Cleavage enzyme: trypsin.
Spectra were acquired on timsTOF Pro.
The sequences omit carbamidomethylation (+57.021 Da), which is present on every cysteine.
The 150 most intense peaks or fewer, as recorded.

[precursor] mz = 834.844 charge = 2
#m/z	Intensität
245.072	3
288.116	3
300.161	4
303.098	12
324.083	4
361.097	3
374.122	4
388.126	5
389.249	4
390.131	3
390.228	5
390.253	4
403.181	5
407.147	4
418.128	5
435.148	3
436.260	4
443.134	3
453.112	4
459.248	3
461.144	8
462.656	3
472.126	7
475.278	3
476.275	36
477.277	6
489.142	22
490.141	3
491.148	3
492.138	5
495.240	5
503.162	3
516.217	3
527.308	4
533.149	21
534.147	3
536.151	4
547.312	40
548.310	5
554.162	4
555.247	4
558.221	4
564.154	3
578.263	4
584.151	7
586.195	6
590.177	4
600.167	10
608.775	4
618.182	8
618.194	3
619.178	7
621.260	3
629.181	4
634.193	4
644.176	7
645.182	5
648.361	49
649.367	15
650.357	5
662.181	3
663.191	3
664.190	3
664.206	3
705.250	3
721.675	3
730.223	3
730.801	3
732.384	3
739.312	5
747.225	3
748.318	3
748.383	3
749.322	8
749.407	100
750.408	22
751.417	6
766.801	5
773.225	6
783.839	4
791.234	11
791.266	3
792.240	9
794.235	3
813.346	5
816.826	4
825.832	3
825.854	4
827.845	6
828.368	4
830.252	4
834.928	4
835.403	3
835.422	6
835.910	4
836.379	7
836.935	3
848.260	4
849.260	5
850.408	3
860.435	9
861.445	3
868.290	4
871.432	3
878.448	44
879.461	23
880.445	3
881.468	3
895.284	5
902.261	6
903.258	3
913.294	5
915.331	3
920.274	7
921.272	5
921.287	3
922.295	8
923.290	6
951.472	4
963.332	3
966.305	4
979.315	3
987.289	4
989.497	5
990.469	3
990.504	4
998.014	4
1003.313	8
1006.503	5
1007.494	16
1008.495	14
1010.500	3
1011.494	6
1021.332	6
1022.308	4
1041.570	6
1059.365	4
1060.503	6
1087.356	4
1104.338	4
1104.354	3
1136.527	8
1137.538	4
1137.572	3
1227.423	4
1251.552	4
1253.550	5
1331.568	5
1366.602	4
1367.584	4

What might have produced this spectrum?
(+42.01)-MEDDEEETTASTLR, near certain, 99%

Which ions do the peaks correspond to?
ion	m/z
y3+	389.249
y4+	476.275
y5+	547.312
y6+	648.361
y7+	749.407
y8+	878.448
y9+	1007.494
y10+	1136.527
y11+	1251.552
y12+	1366.602
y13++	748.318
b2+	303.098
b3+	418.128
b4+	533.149
b5+	662.181
b6+	791.234
b7+	920.274
b8+	1021.332
y4-NH3+	459.248
y7-NH3+	732.384
y8-H2O+	860.435
y9-H2O+	989.497
y9-NH3+	990.469
y9-H2O++	495.240
y13-H2O++	739.312
b5-H2O+	644.176
b6-H2O+	773.225
b7-H2O+	902.261
b8-H2O+	1003.313
b9-H2O+	1104.354
a3+	390.131
a5+	634.193
prec-H2O++	825.832
ED internal	245.072
ETTA internal	403.181
EDDE internal	489.142
y4+ M+1	477.277
EDDE internal M+1	490.141
b5-H2O+ M+1	645.182
y6+ M+1	649.367
y7+ M+1	750.408
y7+ M+2	751.417
b6+ M+1	792.240
y8-H2O+ M+1	861.445
b7-H2O+ M+1	903.258
b7+ M+1	921.272
y9-H2O+ M+1	990.504
y9+ M+1	1008.495
y10+ M+1	1137.538

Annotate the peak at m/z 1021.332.
The identity of the m/z 1021.332 peak is b8+: the first 8 residues (MEDDEEET), charge 1+.